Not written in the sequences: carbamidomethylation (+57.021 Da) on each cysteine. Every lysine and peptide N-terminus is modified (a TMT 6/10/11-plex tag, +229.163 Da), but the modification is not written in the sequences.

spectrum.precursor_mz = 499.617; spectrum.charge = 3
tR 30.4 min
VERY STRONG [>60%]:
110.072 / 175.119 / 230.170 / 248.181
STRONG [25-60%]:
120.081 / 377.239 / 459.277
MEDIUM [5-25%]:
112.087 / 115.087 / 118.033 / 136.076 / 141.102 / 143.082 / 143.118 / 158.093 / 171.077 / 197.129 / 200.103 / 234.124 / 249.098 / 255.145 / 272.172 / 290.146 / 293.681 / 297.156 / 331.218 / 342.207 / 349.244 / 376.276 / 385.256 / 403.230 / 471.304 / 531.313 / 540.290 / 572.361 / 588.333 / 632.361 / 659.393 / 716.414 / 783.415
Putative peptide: TQISGLQHLDR - very high, 99%
Modifications: only the fixed ones
Share of listed intensity explained: 50%
Source protein: UDP-N-acetylglucosamine 1-carboxyvinyltransferase (murA, Q31QC2)
Protein positions: 363-373
Order taken from the database: L6-Q7
Peaks accounted for: 110.072 [imm(H)] | 112.087 [imm(R-NH3)] | 158.093 [y1-NH3+] | 175.119 [y1+] | 230.170 [whole tag] | 290.146 [y2+] | 331.218 [b1+] | 403.230 [y3+] | 459.277 [b2+] | 540.290 [y4+] | 572.361 [b3+] | 659.393 [b4+] | 716.414 [b5+]

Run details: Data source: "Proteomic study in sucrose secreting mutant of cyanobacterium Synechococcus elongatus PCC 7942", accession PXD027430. The sample comes from Synechococcus elongatus PCC 7942 = FACHB-805. Sample conditions: strain: PCC 7942. The digesting enzyme was trypsin. Instrument: Q Exactive HF.